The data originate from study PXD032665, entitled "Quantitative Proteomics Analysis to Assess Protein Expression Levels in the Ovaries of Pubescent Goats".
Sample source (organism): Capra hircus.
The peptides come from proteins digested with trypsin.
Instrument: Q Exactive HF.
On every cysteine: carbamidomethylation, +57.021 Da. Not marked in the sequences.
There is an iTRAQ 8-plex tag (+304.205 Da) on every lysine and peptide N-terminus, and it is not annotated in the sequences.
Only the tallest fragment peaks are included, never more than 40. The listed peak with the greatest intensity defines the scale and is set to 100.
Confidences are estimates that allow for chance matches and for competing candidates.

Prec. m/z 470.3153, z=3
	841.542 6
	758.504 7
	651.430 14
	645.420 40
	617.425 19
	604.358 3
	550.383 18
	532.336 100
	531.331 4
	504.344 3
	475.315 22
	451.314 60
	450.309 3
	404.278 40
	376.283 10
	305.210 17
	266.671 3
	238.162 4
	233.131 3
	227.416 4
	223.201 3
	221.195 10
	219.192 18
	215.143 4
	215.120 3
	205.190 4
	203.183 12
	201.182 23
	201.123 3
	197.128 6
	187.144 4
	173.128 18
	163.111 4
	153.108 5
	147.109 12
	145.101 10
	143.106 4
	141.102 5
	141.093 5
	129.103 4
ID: VAGILTVK
Reliability: 99%
Formula: C51[13C]14H117N15[15N]2O16 | Precursor mass error: -2.4 ppm | Explained intensity: 70% | Backbone bonds with an ion: 7 of 7 | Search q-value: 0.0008 | Residues whose order the peaks leave open: none
Ions assigned: b3 at 532.34, y1 at 451.31, b1 at 404.28, b4 at 645.42, b2 at 475.32, a4 at 617.43, int TV-CO at 173.13, y2 at 550.38, whole tag at 305.21, y3 at 651.43, a1 at 376.28, b5 at 758.50, b6-H2O at 841.54, a3 at 504.34, int TV at 201.12